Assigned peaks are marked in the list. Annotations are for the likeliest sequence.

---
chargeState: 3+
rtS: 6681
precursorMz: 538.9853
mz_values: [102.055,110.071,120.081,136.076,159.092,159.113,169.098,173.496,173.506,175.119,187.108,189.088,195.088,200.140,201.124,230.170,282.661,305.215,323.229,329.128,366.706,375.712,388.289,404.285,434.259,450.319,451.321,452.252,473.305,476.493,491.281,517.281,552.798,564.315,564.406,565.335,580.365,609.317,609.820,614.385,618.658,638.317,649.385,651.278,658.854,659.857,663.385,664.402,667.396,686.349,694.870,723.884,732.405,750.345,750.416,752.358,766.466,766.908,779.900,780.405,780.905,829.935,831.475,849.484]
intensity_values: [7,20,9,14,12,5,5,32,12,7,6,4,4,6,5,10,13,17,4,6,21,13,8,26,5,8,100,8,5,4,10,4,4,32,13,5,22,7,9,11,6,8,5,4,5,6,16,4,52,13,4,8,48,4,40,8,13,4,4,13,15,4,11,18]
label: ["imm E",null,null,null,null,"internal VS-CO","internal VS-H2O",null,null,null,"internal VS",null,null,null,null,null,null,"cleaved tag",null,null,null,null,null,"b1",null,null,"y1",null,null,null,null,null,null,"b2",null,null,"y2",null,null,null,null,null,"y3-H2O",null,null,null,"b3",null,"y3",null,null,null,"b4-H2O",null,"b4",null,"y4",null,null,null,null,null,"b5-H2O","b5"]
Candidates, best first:
1) [TMTpro]-VC[Carbamidomethyl]VSVVSEK[TMTpro] (firm, 99%)
Modified residues: a TMTpro tag on the N-terminus, carbamidomethylation on C2 and a TMTpro tag on K9 | Precursor mass error: +2.0 ppm | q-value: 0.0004 | From protein: Mediator of RNA polymerase II transcription subunit 16 (Med16, Q6PGF3) | Position in protein: 232-240 | Taxon: Mus musculus | Measured neutral mass: 1613.934 Da | Order taken from the database: none

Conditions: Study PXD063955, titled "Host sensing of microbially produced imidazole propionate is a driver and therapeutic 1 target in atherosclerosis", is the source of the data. The biological source of the sample is Mus musculus. Proteins were cut into peptides with trypsin. Acquisition: HCD on Orbitrap Fusion.